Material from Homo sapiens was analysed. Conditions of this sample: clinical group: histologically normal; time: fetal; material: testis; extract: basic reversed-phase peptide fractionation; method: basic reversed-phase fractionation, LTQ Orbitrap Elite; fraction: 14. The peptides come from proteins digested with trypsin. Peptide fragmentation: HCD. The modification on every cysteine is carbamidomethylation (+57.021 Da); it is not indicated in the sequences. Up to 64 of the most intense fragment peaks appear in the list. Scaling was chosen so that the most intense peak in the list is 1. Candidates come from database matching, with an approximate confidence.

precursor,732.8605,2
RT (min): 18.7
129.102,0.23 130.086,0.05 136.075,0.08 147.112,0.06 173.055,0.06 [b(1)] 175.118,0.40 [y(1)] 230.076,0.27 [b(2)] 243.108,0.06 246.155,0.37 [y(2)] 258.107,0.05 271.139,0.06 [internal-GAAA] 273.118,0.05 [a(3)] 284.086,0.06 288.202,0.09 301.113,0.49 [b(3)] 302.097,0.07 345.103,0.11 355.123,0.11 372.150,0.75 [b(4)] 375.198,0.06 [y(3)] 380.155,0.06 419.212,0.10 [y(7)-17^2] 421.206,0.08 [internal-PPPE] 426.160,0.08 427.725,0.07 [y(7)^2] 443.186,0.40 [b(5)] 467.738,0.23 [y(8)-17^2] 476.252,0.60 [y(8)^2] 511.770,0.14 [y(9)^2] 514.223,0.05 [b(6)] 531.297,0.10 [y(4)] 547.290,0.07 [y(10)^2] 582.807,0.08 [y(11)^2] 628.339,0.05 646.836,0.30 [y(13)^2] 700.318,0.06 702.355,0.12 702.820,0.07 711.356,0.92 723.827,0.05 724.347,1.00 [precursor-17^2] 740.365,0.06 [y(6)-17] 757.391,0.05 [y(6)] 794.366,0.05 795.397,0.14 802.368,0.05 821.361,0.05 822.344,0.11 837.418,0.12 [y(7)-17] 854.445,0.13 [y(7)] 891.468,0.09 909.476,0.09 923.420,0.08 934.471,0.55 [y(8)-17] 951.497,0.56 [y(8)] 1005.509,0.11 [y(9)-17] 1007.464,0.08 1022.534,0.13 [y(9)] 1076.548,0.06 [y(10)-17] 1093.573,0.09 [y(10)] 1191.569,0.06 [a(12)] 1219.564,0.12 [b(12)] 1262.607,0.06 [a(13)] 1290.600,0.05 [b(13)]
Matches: {"[Carbamyl]-EGAAAAPPPEREAR": "very high"}
Modified residues: carbamylation on the N-terminus; Molecular formula: C60H97N21O22; Calculated monoisotopic mass: 1463.7117 Da; Mass error: -3.6 ppm; Share of listed intensity explained: 71%; Bonds covered: 12 of 13; Source protein: Endoplasmic reticulum metallopeptidase 1 (ERMP1, Q7Z2K6); Position in protein: 21-34; Order not shown by the fragments: P9-E10